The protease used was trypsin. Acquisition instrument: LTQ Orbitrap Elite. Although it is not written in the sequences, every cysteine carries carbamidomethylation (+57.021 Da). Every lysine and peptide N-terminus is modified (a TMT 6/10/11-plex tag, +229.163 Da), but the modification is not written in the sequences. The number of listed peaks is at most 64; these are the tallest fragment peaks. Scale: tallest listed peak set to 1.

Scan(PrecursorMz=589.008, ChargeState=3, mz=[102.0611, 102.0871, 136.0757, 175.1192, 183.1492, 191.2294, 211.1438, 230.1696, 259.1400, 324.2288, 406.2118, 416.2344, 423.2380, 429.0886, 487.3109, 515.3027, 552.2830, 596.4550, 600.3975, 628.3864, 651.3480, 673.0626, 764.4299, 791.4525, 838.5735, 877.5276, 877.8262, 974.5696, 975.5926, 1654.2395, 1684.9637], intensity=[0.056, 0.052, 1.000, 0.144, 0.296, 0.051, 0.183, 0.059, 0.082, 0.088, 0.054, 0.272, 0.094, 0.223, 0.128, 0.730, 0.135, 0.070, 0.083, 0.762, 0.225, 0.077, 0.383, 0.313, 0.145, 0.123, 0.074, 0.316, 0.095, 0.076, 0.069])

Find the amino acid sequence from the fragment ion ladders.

Precursor m/z = 589.008, charge = 3+, neutral mass = 1764.002 Da.

Beginning at water plus a proton (19.018), read the y ions from the C-terminus:
y1 175.1192: +156.1014 = R
y3 423.2380: +248.1188 = possibly F + T (order not shown)
y4 552.2830: +129.0450 = E
y5 651.3480: +99.0650 = V
y6 764.4299: +113.0819 = L/I
y7 877.5276: +113.0977 = L/I
y8 974.5696: +97.0420 = P
Difference between MH+ and the last y ion: 790.44 = a gap of unknown composition

b ions: N-terminus first, starting mass one proton (1.007):
b ion 416.2344: +415.2271 = possibly W, or A + D, or E + G, after taking off the terminal +229.16 (order not shown)
b ion 515.3027: +99.0683 = V
b ion 628.3864: +113.0837 = L/I
b ion 791.4525: +163.0661 = Y

What the steps support is {415.2271}VLYPLLVE{248.1188}R; they leave the rest open. Leu and Ile weigh the same, so both are written L.

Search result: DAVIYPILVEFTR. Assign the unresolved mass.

(+229.16)-DA accounts for the 415.2271 gap (calc. 415.227).
FT accounts for the 248.1188 gap (calc. 248.116).
Peptide mass: 1764.002 Da (calculated).

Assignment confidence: very strong
Matched peaks:
136.0757	immonium Y
175.1192	y1
183.1492	int. PI-CO
211.1438	int. PI
230.1696	whole tag
259.1400	y2-NH3
324.2288	int. PIL
406.2118	y3-NH3
416.2344	b2
423.2380	y3
487.3109	a3
515.3027	b3
552.2830	y4
600.3975	a4
628.3864	b4
651.3480	y5
764.4299	y6
791.4525	b5
877.5276	y7
974.5696	y8